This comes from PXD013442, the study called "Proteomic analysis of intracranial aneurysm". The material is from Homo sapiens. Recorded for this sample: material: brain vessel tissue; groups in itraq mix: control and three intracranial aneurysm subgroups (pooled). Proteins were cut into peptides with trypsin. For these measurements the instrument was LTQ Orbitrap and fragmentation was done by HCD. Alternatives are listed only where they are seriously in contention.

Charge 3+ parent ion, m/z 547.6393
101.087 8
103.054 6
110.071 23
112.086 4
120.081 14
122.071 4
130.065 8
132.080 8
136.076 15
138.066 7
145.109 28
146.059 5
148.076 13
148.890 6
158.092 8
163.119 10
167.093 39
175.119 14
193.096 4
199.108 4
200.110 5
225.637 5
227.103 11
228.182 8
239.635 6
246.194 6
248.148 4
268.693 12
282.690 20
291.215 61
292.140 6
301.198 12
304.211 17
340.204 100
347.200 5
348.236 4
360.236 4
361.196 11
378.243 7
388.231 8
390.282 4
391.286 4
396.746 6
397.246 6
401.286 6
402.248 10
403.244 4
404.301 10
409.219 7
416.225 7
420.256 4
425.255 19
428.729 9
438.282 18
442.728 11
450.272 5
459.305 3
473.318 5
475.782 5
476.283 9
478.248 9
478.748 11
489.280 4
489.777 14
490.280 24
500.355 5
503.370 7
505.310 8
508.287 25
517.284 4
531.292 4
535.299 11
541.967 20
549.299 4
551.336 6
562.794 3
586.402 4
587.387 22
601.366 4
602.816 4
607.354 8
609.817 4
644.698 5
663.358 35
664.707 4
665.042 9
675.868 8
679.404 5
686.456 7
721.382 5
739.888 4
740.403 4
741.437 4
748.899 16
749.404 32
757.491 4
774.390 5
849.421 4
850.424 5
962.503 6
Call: (+144.10)-FK(+144.10)DLGEE(-18.01)NFK(+144.10) - 0.85; else something unlisted - 0.15
PTMs: an iTRAQ 4-plex tag on the N-terminus, an iTRAQ 4-plex tag on K2, dehydration on E7 and an iTRAQ 4-plex tag on K10
Formula: C68[13C]9H117N16[15N]3O20
Calculated mass: 1639.8935 Da
Bond coverage: 7 of 9
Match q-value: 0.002
Protein: Albumin (ALB, P02768)
Residues: 35-44
Protein's organism: Homo sapiens
Precursor neutral mass: 1639.896 Da
Order not fixed by the main ion series: F1-K2, E7-N8
Fragment annotation:
imm(F): 120.08
tag ion: 145.11
b2^2: 282.69
y1: 291.22
b3^2: 340.20
b4-NH3^2: 388.23
b4^2: 396.75
b4^2 13C: 397.25
b5^2: 425.26
y2: 438.28
b6^2: 489.78
y3-NH3: 535.30
parent-NH3^3: 541.97
y4: 663.36
b3: 679.40
y5-H2O: 774.39
y6: 849.42
y7: 962.50